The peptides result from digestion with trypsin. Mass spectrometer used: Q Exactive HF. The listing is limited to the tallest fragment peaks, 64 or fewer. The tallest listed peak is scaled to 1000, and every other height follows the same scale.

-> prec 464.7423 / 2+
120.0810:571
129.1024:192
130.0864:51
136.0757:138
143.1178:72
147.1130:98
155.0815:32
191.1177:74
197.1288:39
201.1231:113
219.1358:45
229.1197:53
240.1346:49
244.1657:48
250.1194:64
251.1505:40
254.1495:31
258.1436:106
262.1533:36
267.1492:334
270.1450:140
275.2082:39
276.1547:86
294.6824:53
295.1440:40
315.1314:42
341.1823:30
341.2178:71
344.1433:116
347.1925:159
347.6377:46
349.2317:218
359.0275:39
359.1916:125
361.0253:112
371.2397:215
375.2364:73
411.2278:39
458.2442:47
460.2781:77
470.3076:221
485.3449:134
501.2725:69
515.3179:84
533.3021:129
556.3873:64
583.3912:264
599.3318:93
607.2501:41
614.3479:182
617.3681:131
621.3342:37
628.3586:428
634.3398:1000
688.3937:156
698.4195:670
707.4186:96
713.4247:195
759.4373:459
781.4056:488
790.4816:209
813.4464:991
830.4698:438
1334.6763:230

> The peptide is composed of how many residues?
Number of residues: 8.

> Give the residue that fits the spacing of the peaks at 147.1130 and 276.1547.
A difference of 129.0417 is observed; it matches glutamate (E), residue mass 129.0426.

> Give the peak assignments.
y(1) +K	147.11
y(2) +E	276.15
y(3) +A	347.19
y(4) +L	460.28
y(6) +SS	634.34
y(7) +F	781.41
b(2) +FF	295.14
y(1)-18	129.10
y(1)-17	130.09
y(2)-18	258.14
a(2)	267.15
int(SSLA)	359.19
Imm-F	120.08

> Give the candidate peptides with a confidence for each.
  FFSSLAEK (confidence 99%)
Another precursor seems to contribute: IDDIVPVR [z=2] - b(2) 229.12, b(3) 344.14, y(3) 371.24, y(4) 470.31, y(5) 583.39, y(6) 698.42, y(7) 813.45